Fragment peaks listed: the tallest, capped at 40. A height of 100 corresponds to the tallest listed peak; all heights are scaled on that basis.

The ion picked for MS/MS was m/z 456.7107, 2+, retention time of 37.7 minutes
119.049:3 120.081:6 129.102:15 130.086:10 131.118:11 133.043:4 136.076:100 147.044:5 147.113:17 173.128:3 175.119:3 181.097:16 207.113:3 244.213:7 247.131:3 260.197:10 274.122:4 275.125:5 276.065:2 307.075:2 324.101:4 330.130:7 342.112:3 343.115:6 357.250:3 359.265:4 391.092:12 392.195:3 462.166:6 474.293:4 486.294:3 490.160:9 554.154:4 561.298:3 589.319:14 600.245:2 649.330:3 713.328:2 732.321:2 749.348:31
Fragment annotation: y1 = 147.113 | y2 = 260.197 | y3 = 359.265 | y4 = 474.293 | y5 = 589.319 | y6 = 749.348 | b2 = 324.101 | b4 = 554.154 | y1-H2O = 129.102 | y1-NH3 = 130.086 | y6-NH3 = 732.321 | C(+57.02)D internal = 276.065 | DDV internal = 330.130 | C(+57.02)DD internal = 391.092 | C(+57.02)DDV internal = 490.160 | Imm-C(cam) = 133.043 | Imm-Y = 136.076
Putative IDs: {"YC(+57.02)DDVLK": "confident"}
Modifications: carbamidomethylation on C2
Molecular formula: C39H61N9O14S
Matched intensity: 70%
Backbone bonds with an ion: 6 of 6
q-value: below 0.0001
Precursor neutral mass: 911.407 Da
Stretches of unproven order: none

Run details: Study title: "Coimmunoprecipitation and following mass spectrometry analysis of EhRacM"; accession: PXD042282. The sample was obtained from Entamoeba histolytica HM-1:IMSS. Sample conditions: strain: HM-1:IMSS; material: trophozoites; genotype: HA-EhRacM overexpression; treatment: DSP crosslinking; medium: BIS medium; extract: anti-HA co-immunoprecipitation eluate. enzyme=trypsin. Spectra from Orbitrap Fusion Lumos.